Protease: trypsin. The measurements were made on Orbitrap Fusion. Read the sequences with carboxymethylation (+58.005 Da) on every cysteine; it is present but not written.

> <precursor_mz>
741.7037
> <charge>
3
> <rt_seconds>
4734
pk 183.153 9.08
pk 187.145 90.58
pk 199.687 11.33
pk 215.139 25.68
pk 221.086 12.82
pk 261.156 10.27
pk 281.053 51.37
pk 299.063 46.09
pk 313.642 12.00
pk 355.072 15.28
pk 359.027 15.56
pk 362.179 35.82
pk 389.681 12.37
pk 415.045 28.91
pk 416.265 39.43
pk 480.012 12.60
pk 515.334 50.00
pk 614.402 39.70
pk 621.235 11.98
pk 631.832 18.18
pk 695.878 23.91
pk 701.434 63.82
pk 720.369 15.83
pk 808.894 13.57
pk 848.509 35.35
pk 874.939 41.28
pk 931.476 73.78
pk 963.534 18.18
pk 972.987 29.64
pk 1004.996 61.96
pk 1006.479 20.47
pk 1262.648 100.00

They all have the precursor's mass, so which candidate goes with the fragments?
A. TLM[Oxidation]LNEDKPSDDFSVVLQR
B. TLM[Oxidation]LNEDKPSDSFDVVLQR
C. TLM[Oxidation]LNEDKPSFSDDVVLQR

(A)
For the b and y ions, the match counts are 14 for A, 12 for B and 11 for C.

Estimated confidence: very high
Fragment matches:
m/z 1262.65: y11
m/z 187.15: a2
m/z 931.48: y16 2+
m/z 701.43: y6
m/z 1005.00: y17 2+
m/z 515.33: y4
m/z 874.94: y15 2+
m/z 614.40: y5
m/z 416.27: y3
m/z 362.18: b3
m/z 848.51: y7
m/z 215.14: b2
m/z 695.88: y12 2+
m/z 631.83: y11 2+
m/z 963.53: y8
m/z 808.89: y14-H2O 2+